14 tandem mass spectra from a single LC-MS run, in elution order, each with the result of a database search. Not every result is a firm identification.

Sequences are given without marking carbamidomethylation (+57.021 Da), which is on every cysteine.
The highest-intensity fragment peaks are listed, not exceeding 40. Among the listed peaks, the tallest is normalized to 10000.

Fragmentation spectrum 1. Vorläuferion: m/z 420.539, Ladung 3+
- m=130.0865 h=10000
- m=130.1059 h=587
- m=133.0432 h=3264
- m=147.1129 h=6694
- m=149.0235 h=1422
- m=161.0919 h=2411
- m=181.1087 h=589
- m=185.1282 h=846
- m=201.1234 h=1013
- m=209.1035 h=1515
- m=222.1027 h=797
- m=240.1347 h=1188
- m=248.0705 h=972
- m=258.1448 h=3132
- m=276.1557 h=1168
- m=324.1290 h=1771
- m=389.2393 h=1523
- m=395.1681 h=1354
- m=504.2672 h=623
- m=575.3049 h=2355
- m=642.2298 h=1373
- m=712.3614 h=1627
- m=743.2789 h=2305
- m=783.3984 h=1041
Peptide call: KTSCAHADLEK, 99%
Theoretical neutral mass: 1258.5976 Da | Cleavages seen: 7 of 10 | From protein: Complement C5 (C5, A0A9L0RMF3) | Protein's organism: Equus caballus
Matched peaks:
  130.0865 y1-NH3
  147.1129 y1
  133.0432 immonium C(cam)
  258.1448 y2-H2O
  575.3049 y5
  324.1290 int HAD
  712.3614 y6
  389.2393 y3
  209.1035 int AH
  395.1681 int AHAD
  276.1557 y2
  783.3984 y7
  248.0705 int SC
  504.2672 y4
  181.1087 int AH-CO

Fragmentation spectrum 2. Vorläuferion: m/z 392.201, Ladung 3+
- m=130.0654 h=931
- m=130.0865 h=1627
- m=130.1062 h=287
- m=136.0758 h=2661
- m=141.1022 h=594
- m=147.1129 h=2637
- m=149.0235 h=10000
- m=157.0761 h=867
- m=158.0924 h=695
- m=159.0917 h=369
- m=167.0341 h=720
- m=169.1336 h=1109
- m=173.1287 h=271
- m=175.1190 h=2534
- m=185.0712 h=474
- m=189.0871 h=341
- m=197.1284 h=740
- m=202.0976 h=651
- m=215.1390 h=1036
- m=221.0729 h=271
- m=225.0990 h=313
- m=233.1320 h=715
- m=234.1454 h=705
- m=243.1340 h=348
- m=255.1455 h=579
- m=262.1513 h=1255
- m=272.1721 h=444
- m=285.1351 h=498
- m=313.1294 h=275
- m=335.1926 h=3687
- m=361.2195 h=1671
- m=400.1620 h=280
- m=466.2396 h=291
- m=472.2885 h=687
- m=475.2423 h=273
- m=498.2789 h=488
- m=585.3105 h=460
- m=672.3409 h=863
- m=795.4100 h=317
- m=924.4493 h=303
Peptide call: M[+15.9949]LELSSHVSR, 99%
Theoretical neutral mass: 1173.5812 Da | Cleavages seen: 6 of 9 | From protein: Alpha-2-macroglobulin (A2M, F6QAD8) | Protein's organism: Equus caballus
Matched peaks:
  175.1190 y1
  361.2195 y3
  262.1513 y2
  672.3409 y6
  197.1284 b2-CH4SO
  233.1320 a2
  158.0924 y1-NH3
  498.2789 y4
  585.3105 y5

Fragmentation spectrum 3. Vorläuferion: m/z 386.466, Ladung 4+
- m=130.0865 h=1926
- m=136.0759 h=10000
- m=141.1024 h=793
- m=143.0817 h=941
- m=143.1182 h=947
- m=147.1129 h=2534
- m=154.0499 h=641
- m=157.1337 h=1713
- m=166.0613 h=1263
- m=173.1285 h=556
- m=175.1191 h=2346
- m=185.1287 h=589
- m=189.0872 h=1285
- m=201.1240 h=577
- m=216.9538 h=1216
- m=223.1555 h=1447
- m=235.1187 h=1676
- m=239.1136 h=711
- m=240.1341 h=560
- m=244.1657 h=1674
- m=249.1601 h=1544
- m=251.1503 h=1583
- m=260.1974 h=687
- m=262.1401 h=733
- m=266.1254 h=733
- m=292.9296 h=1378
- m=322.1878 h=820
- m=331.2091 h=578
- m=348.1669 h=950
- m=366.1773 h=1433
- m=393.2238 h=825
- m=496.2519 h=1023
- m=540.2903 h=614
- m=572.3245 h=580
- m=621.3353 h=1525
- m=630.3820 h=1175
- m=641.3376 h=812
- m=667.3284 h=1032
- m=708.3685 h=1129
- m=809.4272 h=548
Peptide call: IAAIHIDPATHQQK, 90%
Theoretical neutral mass: 1541.8314 Da | Cleavages seen: 5 of 13 | From protein: Fatty acid synthase (FASN, F7DDN1) | Protein's organism: Equus caballus
Matched peaks:
  147.1129 y1
  130.0865 y1-NH3
  157.1337 a2
  641.3376 y5
  540.2903 y4
  185.1287 b2
  809.4272 y7

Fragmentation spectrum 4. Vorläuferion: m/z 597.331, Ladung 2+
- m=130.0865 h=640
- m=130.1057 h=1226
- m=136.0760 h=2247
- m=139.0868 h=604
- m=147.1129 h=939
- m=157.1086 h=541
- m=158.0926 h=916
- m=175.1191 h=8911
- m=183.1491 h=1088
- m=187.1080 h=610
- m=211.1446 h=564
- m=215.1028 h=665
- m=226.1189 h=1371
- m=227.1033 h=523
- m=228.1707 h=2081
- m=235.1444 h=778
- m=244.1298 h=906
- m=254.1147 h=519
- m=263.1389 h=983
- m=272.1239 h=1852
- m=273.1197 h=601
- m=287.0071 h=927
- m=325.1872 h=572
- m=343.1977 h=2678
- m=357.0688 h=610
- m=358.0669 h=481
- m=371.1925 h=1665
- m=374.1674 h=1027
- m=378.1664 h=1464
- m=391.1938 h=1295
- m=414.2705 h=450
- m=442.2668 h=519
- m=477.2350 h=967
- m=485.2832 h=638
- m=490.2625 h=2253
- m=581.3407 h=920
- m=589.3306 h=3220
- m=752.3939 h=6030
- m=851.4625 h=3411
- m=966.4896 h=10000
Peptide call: VKDVYVVTDR, 99%
Theoretical neutral mass: 1192.6452 Da | Cleavages seen: 7 of 9 | From protein: Transmembrane glycoprotein NMB (GPNMB, A0A3Q2KSV4) | Protein's organism: Equus caballus
Matched peaks:
  966.4896 y8
  175.1191 y1
  752.3939 y6
  851.4625 y7
  589.3306 y5
  343.1977 b3
  490.2625 y4
  136.0760 immonium Y
  228.1707 b2
  378.1664 int DVY
  391.1938 y3
  374.1674 y3-NH3
  263.1389 int VY
  477.2350 int DVYV
  158.0926 y1-NH3
  244.1298 int KD
  235.1444 int VY-CO
  215.1028 int DV
  187.1080 int DV-CO
  273.1197 y2-NH3
  325.1872 b3-H2O
  211.1446 b2-NH3
  157.1086 y1-H2O
  442.2668 b4
  414.2705 a4

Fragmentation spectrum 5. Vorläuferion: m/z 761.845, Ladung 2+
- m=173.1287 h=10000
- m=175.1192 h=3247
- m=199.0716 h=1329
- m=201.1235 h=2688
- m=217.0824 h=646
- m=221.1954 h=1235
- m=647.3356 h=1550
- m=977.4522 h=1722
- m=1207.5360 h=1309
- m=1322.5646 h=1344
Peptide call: SLDTENSETELER, 90%
Theoretical neutral mass: 1521.6795 Da | Cleavages seen: 5 of 12 | From protein: Shootin-1 (SHTN1, A0A9L0SHK6) | Protein's organism: Equus caballus
Matched peaks:
  173.1287 a2
  175.1192 y1
  201.1235 b2
  977.4522 y8
  647.3356 y5
  1322.5646 y11
  199.0716 int DT-H2O
  1207.5360 y10
  217.0824 int DT

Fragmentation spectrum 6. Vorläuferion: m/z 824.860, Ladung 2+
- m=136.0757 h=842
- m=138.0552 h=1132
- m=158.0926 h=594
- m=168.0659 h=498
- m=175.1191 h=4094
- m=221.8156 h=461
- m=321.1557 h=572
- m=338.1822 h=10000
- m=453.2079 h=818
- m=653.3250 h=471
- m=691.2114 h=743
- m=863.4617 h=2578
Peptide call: ISHAGEYTCEYYR, 60%
Matched peaks:
  338.1822 b3
  175.1191 y1
  136.0757 immonium Y
  158.0926 y1-NH3
  321.1557 y2-NH3

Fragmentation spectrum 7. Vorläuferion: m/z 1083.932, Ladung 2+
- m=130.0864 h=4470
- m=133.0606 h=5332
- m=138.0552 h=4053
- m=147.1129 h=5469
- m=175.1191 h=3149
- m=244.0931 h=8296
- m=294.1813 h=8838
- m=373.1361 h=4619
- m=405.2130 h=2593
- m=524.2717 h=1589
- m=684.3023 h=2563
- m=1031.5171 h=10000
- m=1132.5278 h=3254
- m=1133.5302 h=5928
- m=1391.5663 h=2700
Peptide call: DQECDKFNQCGTCTEFK, 90%
Theoretical neutral mass: 2165.8452 Da | Cleavages seen: 7 of 16 | From protein: Cathepsin Z (CTSZ, A0A9L0SA27) | Protein's organism: Equus caballus
Matched peaks:
  294.1813 y2
  244.0931 b2
  147.1129 y1
  373.1361 b3
  130.0864 y1-NH3
  1391.5663 y11
  405.2130 y3-H2O
  684.3023 y5
  524.2717 y4

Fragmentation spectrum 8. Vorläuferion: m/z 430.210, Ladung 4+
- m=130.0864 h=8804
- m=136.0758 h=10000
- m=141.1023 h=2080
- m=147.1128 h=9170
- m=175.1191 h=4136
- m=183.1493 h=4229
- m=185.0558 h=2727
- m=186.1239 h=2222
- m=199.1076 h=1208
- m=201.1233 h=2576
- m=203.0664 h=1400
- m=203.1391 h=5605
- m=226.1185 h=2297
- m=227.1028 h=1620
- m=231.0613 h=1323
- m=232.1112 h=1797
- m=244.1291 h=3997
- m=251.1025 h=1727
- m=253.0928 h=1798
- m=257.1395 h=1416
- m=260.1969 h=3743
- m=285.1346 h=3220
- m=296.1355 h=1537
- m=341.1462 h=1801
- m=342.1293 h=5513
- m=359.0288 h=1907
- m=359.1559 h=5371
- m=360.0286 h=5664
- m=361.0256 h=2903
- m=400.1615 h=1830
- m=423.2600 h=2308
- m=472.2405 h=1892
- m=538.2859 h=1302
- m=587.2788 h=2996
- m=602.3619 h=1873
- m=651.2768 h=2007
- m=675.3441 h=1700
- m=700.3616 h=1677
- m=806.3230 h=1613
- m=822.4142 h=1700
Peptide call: KDDLEGTHFHDYLK, 99%
Theoretical neutral mass: 1716.8107 Da | Cleavages seen: 9 of 13
Matched peaks:
  136.0758 immonium Y
  147.1128 y1
  130.0864 y1-NH3
  342.1293 b3-NH3
  359.1559 b3
  244.1291 b2
  260.1969 y2
  285.1346 int HF
  423.2600 y3
  226.1185 b2-H2O
  472.2405 b4
  400.1615 int FHD
  341.1462 b3-H2O
  253.0928 int HD
  675.3441 y5
  822.4142 y6
  227.1028 b2-NH3
  296.1355 int GTH
  257.1395 int HF-CO
  203.0664 int DD-CO
  231.0613 int DD
  538.2859 y4

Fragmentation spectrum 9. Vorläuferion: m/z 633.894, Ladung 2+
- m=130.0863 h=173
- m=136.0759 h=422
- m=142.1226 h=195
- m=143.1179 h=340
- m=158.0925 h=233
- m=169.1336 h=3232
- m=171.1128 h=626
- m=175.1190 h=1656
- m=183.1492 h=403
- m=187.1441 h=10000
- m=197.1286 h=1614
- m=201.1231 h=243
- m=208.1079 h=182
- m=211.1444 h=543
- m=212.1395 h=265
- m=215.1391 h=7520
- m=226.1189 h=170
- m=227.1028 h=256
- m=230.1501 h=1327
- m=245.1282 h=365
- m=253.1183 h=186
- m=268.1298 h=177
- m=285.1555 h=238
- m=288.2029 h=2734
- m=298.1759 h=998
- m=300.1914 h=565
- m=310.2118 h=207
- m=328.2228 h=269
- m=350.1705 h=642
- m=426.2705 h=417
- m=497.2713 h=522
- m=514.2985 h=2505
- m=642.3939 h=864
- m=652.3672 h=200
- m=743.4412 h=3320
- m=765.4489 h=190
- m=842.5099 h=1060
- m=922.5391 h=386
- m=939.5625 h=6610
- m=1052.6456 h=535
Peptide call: TLLPVTKPEIR, 99%
Theoretical neutral mass: 1265.7707 Da | Cleavages seen: 8 of 10 | From protein: Complement C5 (C5, A0A9L0RMF3) | Protein's organism: Equus caballus
Matched peaks:
  187.1441 a2
  215.1391 b2
  939.5625 y8
  743.4412 y6
  288.2029 y2
  514.2985 y4
  175.1190 y1
  197.1286 b2-H2O
  230.1501 int TK
  842.5099 y7
  298.1759 int PVT
  642.3939 y5
  211.1444 int LP
  1052.6456 y9
  497.2713 y4-NH3
  426.2705 int PVTK
  183.1492 int LP-CO
  922.5391 y8-NH3
  328.2228 b3
  212.1395 int TK-H2O
  227.1028 int PE
  201.1231 int VT
  158.0925 y1-NH3
  310.2118 b3-H2O
  652.3672 int PVTKPE

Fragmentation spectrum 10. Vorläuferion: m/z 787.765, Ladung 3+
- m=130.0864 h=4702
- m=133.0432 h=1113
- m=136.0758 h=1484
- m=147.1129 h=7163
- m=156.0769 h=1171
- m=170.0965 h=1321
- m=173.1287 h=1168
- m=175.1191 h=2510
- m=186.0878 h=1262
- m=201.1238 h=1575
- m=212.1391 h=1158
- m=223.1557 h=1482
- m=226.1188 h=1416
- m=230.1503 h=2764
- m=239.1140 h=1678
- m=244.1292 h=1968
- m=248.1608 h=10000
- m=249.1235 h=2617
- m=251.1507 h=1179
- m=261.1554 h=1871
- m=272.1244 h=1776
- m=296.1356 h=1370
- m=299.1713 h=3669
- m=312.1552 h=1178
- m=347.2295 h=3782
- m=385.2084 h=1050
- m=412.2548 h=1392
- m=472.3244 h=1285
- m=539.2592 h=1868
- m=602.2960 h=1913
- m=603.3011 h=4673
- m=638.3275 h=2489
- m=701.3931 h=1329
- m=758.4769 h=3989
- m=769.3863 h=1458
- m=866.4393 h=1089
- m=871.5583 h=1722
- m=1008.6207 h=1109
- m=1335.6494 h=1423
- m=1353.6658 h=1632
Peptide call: KDGTHVVETVDATHIGQLIVTK, 90%
Theoretical neutral mass: 2360.2700 Da | Cleavages seen: 10 of 21 | From protein: Coagulation factor XIII A chain (F13A1, F6UZI2) | Protein's organism: Equus caballus
Matched peaks:
  248.1608 y2
  147.1129 y1
  130.0864 y1-NH3
  758.4769 y7
  347.2295 y3
  299.1713 int IGQ
  230.1503 y2-H2O
  638.3275 b6
  244.1292 b2
  539.2592 b5
  871.5583 y8
  239.1140 int TH
  1353.6658 b13
  201.1238 int TV
  223.1557 int HI-CO
  1335.6494 b13-H2O
  226.1188 b2-H2O
  412.2548 int IGQL
  296.1356 int GTH
  186.0878 int GQ
  251.1507 int HI
  173.1287 int TV-CO
  1008.6207 y9
  866.4393 b8

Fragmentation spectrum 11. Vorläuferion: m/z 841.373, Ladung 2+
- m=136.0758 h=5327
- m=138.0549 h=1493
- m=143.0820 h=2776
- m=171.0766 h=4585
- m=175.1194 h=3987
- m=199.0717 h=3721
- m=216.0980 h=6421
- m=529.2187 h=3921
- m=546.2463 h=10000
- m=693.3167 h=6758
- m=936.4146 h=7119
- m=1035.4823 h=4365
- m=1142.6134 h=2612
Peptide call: NTSTNEVGWFPCNR, 90%
Theoretical neutral mass: 1680.7315 Da | Cleavages seen: 6 of 13 | From protein: Proto-oncogene vav (VAV1, F6VK33) | Protein's organism: Equus caballus
Matched peaks:
  546.2463 y4
  936.4146 y7
  693.3167 y5
  216.0980 b2
  1035.4823 y8
  175.1194 y1
  529.2187 y4-NH3
  199.0717 b2-NH3

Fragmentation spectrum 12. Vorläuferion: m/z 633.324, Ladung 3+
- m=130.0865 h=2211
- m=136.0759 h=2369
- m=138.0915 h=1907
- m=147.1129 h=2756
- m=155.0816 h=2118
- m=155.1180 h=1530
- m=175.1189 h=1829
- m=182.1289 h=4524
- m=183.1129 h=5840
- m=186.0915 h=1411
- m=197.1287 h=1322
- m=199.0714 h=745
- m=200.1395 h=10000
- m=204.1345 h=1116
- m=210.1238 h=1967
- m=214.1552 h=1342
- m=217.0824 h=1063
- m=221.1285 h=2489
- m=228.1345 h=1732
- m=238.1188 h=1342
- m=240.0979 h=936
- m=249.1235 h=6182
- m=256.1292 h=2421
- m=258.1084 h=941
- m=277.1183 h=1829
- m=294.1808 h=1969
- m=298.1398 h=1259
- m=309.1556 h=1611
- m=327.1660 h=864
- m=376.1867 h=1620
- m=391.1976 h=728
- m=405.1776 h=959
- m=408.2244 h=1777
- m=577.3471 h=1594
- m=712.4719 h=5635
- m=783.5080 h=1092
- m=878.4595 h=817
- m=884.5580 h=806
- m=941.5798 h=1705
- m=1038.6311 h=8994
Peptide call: FEQLSESAKEELVNFK, 90%
Theoretical neutral mass: 1896.9469 Da | Cleavages seen: 6 of 15 | From protein: Sorting nexin (SNX5, A0A3Q2GXN3) | Protein's organism: Equus caballus
Matched peaks:
  249.1235 a2
  147.1129 y1
  130.0865 y1-NH3
  294.1808 y2
  277.1183 b2
  408.2244 y3
  405.1776 b3
  878.4595 y7
  391.1976 y3-NH3

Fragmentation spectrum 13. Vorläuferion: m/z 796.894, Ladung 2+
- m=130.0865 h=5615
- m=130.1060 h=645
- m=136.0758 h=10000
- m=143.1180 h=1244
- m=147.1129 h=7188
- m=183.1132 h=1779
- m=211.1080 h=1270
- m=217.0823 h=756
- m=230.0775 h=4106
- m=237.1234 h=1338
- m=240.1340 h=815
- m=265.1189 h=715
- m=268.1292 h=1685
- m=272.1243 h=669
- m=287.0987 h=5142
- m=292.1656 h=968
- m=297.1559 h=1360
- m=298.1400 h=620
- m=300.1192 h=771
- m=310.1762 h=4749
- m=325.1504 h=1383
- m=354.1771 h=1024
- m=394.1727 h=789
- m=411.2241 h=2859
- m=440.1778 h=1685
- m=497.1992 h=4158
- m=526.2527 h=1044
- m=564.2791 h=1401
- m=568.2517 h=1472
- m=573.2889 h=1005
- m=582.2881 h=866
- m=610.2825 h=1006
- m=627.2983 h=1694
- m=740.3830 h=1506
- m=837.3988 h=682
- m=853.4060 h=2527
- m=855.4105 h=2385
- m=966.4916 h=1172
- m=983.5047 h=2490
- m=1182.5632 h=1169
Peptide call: [-17.0265]-QVGGDGIKDITDTYK, 99%
Theoretical neutral mass: 1591.7730 Da | Cleavages seen: 13 of 14 | From protein: Coagulation factor XIII A chain (F13A1, F6UZI2) | Protein's organism: Equus caballus
Matched peaks:
  136.0758 immonium Y
  147.1129 y1
  130.0865 y1-NH3
  287.0987 int GGDG
  310.1762 y2
  497.1992 b6
  230.0775 int GGD
  411.2241 y3
  853.4060 b9
  983.5047 y8
  855.4105 y7
  183.1132 a2
  627.2983 y5
  268.1292 b3
  440.1778 b5
  740.3830 y6
  325.1504 b4
  297.1559 a4
  237.1234 int TY-CO
  211.1080 b2
  966.4916 b10
  1182.5632 b12
  526.2527 y4
  610.2825 b7
  292.1656 y2-H2O
  582.2881 a7
  240.1340 a3
  217.0823 int TD
  265.1189 int TY
  837.3988 y7-H2O

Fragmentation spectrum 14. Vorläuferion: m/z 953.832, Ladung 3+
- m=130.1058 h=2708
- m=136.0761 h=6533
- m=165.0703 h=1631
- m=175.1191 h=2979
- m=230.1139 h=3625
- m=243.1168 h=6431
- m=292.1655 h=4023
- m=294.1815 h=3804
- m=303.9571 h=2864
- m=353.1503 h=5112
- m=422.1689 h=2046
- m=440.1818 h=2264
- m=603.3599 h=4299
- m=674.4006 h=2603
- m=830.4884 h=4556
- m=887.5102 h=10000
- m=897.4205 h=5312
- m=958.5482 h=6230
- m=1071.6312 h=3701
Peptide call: EKEPEEEVYDLTQVVLAGGVAPALFR, 90%
Theoretical neutral mass: 2858.4702 Da | Cleavages seen: 7 of 25 | From protein: FERM domain containing kindlin 3 (FERMT3, A0A5F5PTW4) | Protein's organism: Equus caballus
Matched peaks:
  887.5102 y9
  136.0761 immonium Y
  958.5482 y10
  830.4884 y8
  603.3599 y5
  1071.6312 y11
  230.1139 int TQ
  175.1191 y1
  674.4006 y6

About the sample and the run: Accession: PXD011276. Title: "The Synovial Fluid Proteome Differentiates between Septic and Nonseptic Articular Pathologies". The analysed material came from Equus caballus. Synovial fluid treated with hyaluronidase, low-abundance proteins enriched with ProteoMiner beads, on-bead trypsin digestion with RapiGest; nano-LC C18 2 h gradient, Q Exactive HF positive DDA top12 HCD; Progenesis QI label-free quantification. Recorded for this sample: material: synovial fluid; health: healthy; collection: post mortem, abattoir; extract: ProteoMiner low-abundance protein enrichment, on-bead tryptic digest. Peptides were generated by digestion with trypsin.